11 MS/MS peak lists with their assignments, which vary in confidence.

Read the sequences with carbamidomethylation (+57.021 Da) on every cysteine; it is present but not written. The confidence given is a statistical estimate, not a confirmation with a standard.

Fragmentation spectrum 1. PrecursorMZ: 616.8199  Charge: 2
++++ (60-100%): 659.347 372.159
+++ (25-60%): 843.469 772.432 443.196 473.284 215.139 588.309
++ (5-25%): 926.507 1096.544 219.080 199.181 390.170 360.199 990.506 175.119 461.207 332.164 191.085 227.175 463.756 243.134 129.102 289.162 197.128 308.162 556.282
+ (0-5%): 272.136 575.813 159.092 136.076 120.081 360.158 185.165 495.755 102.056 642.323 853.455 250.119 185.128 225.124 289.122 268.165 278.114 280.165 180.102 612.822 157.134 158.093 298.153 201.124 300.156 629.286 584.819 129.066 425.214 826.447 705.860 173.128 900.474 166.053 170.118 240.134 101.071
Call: none found

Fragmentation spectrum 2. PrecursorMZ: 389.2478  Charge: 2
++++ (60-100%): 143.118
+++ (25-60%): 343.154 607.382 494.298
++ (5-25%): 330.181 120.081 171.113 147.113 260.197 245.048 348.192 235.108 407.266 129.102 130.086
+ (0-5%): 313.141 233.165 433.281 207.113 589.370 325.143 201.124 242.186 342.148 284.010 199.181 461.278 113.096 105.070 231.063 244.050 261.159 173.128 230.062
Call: GLLSFIK
Match probability: 85%
Theoretical neutral mass: 776.4796 Da | Precursor error: +1.8 ppm
Marked peaks: 147.113 y1; 260.197 y2; 407.266 y3; 494.298 y4; 607.382 y5; 171.113 b2; 129.102 y1-H2O; 130.086 y1-NH3; 242.186 y2-H2O; 589.370 y5-H2O; 143.118 a2; 173.128 internal LS-CO; 201.124 internal LS; 207.113 internal SF-CO; 233.165 internal FI-CO; 235.108 internal SF; 261.159 internal FI; 330.181 internal LSF-H2O; 348.192 internal LSF; 461.278 internal LLSF; 120.081 F immonium

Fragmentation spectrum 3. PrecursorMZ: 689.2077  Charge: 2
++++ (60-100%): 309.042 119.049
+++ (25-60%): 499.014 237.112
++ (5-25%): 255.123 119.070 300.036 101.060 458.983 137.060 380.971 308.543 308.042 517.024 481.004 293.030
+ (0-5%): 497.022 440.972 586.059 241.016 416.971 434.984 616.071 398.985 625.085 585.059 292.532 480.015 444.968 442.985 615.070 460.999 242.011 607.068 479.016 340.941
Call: no confident match

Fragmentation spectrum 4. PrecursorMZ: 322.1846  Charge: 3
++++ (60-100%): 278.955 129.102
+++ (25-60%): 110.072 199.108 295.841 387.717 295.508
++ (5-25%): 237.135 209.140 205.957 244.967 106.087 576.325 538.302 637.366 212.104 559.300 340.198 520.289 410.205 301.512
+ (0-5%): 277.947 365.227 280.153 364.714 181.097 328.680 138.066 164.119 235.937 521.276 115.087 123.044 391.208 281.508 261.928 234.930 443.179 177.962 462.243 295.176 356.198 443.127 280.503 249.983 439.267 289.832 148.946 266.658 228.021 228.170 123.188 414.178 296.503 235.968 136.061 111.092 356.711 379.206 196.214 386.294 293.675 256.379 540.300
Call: unknown

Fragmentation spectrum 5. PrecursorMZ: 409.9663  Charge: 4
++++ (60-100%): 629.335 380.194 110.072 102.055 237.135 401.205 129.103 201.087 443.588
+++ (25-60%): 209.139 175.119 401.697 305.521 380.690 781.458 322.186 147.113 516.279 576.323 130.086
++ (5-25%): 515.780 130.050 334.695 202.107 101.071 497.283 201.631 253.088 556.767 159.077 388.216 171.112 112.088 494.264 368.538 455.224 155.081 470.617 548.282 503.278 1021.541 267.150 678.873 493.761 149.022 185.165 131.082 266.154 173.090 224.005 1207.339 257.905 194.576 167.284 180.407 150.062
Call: not identified

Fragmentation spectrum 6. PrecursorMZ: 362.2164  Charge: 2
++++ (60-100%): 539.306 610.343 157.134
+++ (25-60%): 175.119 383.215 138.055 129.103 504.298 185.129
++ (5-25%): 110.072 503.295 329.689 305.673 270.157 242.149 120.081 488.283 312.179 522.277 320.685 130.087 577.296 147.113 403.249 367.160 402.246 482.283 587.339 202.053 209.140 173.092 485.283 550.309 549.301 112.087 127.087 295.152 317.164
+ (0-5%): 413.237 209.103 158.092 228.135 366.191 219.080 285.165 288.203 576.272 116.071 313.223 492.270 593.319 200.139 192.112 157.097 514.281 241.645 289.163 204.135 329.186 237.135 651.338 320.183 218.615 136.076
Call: LAGVAHR
Match probability: 95%
Theoretical neutral mass: 722.4188 Da | Precursor error: -0.7 ppm
Marked peaks: 175.119 y1; 312.179 y2; 383.215 y3; 482.283 y4; 241.645 y4++; 539.306 y5; 270.157 y5++; 610.343 y6; 305.673 y6++; 185.129 b2; 242.149 b3; 158.092 y1-NH3; 295.152 y2-NH3; 366.191 y3-NH3; 522.277 y5-NH3; 593.319 y6-NH3; 157.134 a2; 129.103 internal GV-CO; 157.097 internal GV; 209.103 internal AH; 228.135 internal AGV; 110.072 H immonium; 112.087 R-NH3 immonium

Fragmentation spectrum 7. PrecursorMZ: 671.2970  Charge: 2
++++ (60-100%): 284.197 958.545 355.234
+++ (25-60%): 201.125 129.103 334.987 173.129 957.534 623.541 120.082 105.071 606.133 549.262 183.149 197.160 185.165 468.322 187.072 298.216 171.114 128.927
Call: no confident match

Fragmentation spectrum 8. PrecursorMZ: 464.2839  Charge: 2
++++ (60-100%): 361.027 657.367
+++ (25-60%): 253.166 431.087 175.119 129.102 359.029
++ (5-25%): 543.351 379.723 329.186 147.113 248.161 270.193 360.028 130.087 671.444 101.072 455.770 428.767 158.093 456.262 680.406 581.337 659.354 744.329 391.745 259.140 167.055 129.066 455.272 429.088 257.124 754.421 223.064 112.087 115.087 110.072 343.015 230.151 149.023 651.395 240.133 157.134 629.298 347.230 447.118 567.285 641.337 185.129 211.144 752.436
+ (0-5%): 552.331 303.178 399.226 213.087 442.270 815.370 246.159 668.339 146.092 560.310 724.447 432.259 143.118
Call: no reliable match

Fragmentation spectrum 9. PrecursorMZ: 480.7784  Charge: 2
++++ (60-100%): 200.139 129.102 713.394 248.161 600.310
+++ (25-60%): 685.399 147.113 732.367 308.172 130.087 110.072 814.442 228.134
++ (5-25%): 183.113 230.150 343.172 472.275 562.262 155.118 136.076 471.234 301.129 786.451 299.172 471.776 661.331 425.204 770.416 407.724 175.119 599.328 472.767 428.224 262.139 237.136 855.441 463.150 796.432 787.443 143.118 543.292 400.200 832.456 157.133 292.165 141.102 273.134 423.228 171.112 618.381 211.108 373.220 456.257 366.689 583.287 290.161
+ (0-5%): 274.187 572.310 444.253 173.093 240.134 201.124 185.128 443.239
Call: no reliable match

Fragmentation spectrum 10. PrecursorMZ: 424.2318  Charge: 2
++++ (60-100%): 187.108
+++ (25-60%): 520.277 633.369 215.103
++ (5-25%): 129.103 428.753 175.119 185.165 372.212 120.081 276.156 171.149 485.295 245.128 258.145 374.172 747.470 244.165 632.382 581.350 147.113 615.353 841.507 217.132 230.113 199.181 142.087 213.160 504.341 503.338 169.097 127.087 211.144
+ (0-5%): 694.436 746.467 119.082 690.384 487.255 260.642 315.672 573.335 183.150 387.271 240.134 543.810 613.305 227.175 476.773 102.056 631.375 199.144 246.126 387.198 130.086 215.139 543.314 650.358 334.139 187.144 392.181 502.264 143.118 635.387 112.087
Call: DVLPFEK
Match probability: 65%
Marked peaks: 147.113 y1; 276.156 y2; 520.277 y4; 260.642 y4++; 215.103 b2; 129.103 y1-H2O; 130.086 y1-NH3; 258.145 y2-H2O; 502.264 y4-H2O; 615.353 y5-H2O; 187.108 a2; 183.150 internal LP-CO; 185.165 internal VL-CO; 211.144 internal LP; 213.160 internal VL; 217.132 internal PF-CO; 245.128 internal PF; 374.172 internal PFE; 487.255 internal LPFE; 102.056 E immonium; 120.081 F immonium

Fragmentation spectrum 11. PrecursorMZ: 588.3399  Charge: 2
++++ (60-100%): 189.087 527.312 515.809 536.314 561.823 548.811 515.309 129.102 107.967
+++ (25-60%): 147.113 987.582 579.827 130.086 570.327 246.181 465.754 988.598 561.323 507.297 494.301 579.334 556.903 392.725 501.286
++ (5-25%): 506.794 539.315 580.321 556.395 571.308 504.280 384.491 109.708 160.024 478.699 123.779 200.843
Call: unassigned

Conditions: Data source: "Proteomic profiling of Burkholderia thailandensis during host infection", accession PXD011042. Species in the dataset: Homo sapiens and Burkholderia thailandensis. Protease for the digest: trypsin. Acquired on Q Exactive.